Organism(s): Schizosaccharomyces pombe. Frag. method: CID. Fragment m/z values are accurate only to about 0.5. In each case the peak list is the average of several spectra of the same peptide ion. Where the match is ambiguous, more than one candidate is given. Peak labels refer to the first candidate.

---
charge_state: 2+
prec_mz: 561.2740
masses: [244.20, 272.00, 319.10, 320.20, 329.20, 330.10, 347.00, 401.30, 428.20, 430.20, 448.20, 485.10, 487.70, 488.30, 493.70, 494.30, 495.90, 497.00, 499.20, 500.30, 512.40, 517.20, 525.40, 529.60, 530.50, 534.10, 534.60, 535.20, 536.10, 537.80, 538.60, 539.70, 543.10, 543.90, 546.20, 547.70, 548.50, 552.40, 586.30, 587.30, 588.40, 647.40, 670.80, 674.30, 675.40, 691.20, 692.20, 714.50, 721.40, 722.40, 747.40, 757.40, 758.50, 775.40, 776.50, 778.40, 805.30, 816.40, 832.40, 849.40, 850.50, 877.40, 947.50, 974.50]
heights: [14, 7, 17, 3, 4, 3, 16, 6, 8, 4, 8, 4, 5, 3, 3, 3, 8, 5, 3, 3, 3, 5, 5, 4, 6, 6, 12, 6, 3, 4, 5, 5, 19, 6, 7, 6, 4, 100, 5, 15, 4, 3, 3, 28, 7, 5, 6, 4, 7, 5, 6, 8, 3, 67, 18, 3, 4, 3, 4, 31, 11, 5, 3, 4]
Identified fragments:
- 401.30: y3 +LLR
- 587.30: y5 +GE
- 674.30: y6 +S
- 775.40: y7 +T
- 347.00: b2 +C(+57.02)W
- 448.20: b3 +T
- 535.20: b4 +S
- 947.50: b8
- 757.40: y7-H2O
- 430.20: b3-H2O
- 517.20: b4-H2O
- 816.40: b7-H2O
- 319.10: a2
- 552.40: precursor-H2O++
- 536.10: b4 13C
- 588.40: y5 13C
- 675.40: y6 13C
- 776.50: y7 13C
Leading candidate: C(+57.02)WTSGELLR (confident)
Intensity explained: 53%; Bond coverage: 5 of 8; Organism: Schizosaccharomyces pombe